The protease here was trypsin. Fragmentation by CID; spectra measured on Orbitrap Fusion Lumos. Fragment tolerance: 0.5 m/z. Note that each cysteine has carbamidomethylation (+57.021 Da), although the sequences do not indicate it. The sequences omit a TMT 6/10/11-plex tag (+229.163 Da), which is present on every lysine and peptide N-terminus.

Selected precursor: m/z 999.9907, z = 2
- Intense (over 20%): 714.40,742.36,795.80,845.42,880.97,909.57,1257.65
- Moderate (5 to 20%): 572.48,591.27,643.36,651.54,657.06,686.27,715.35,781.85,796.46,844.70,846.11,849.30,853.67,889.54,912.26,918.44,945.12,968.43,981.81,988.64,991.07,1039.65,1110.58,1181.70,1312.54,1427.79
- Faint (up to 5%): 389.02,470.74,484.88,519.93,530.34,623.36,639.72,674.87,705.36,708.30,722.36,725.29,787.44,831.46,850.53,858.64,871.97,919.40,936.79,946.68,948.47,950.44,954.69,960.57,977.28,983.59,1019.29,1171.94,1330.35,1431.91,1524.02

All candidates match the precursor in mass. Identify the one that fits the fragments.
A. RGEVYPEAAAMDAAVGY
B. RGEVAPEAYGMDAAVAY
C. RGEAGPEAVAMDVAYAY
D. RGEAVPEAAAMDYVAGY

Answer D: RGEAVPEAAAMDYVAGY.

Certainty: 95%
Peak annotations: {"572.48": "b3 or y5", "643.36": "b4", "714.40": "b12++ or a5", "742.36": "b5", "795.80": "b13++", "845.42": "b14++", "880.97": "b15++", "889.54": "y8", "909.57": "b16++", "950.44": "b7-H2O", "960.57": "y9", "968.43": "b7", "991.07": "parent-H2O++", "1039.65": "b8", "1110.58": "b9", "1181.70": "b10", "1257.65": "y12", "1312.54": "b11"}